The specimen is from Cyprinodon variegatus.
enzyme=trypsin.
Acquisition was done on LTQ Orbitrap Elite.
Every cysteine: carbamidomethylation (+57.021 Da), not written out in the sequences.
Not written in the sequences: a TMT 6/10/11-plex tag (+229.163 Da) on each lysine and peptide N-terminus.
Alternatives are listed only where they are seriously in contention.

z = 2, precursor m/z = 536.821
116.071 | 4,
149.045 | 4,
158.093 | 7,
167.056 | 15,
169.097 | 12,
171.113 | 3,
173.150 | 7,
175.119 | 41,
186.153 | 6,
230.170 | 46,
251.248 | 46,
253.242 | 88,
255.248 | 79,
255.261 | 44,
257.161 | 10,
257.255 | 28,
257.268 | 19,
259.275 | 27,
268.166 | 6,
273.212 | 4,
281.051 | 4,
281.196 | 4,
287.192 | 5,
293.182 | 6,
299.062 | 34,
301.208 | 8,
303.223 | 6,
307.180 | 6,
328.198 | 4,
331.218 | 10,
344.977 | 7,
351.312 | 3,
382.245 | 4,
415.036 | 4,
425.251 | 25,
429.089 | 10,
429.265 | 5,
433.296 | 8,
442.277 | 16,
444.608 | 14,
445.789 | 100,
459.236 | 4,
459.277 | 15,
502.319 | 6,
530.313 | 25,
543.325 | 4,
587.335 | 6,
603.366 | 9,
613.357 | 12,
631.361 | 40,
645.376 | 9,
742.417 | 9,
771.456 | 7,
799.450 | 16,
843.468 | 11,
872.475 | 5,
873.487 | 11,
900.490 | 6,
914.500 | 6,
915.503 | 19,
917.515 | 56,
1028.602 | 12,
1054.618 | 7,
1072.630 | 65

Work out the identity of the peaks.
158.093 (y1-NH3) | 175.119 (y1) | 230.170 (cleaved tag) | 257.161 (y2-NH3) | 268.166 (int PAV) | 303.223 (a1) | 328.198 (y3-NH3) | 331.218 (b1) | 425.251 (y4-NH3) | 442.277 (y4) | 459.277 (b2) | 502.319 (a3) | 530.313 (b3) | 543.325 (y5) | 603.366 (a4) | 631.361 (b4) | 742.417 (y7) | 771.456 (a6) | 799.450 (b6) | 1072.630 (precursor)

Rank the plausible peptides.
TQATPAVR
Est. probability: 0.99
Next best: none in contention

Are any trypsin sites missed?
No missed sites.